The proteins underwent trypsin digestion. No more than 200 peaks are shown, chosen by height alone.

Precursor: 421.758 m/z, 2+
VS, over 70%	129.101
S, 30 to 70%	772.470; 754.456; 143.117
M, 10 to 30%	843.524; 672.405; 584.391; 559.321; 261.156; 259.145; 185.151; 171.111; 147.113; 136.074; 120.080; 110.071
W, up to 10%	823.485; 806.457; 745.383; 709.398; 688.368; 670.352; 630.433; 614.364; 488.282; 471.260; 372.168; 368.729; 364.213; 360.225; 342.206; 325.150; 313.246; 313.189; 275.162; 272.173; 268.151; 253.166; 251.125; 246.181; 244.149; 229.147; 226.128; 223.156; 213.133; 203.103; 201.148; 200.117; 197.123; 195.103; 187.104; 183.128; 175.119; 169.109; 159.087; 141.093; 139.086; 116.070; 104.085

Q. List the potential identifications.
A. GIIAQVNK
Chance of being right: 0.99

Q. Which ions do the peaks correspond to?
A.
- y_1-H2O, 129.101
- a_2, 143.117
- y_1, 147.113
- b_2, 171.111
- y_2, 261.156
- internal-IAQ, 313.189
- y_3, 360.225
- y_4-NH3, 471.260
- y_4, 488.282
- y_5, 559.321
- y_6, 672.405